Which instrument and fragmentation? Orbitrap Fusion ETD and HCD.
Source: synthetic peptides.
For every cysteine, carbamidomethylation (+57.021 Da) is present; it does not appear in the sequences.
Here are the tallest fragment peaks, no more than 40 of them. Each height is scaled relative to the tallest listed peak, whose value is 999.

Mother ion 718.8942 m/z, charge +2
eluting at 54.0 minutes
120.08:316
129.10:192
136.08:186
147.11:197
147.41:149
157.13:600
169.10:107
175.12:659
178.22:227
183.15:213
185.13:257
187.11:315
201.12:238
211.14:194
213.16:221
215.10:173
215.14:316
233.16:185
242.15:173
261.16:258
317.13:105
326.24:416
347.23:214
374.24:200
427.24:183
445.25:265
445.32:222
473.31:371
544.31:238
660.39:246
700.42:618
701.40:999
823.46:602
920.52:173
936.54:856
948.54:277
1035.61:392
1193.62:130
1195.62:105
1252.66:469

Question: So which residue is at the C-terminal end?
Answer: Residue: lysine (K).

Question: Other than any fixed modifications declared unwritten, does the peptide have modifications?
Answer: No, none to report.

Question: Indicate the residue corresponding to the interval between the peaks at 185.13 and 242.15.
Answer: The two peaks differ by 57.02; this matches glycine (G), residue mass 57.02.

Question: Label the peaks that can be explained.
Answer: 147.11 [y1]; 347.23 [y3]; 660.39 [y6]; 823.46 [y7]; 936.54 [y8]; 1035.61 [y9]; 1195.62 [y10]; 1252.66 [y11]; 185.13 [b2]; 242.15 [b3]; 129.10 [y1-H2O]; 157.13 [a2]; 317.13 [int GCV]; 136.08 [Imm-Y]

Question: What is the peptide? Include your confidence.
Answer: {"ALGCVLYELASLK": 0.99}

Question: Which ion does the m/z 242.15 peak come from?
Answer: mz=242.15; ion=b3; description=the first 3 residues (ALG), charge 1+

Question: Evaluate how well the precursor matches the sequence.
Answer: Calculation gives m/z 718.8945, hence an error of -0.4 ppm.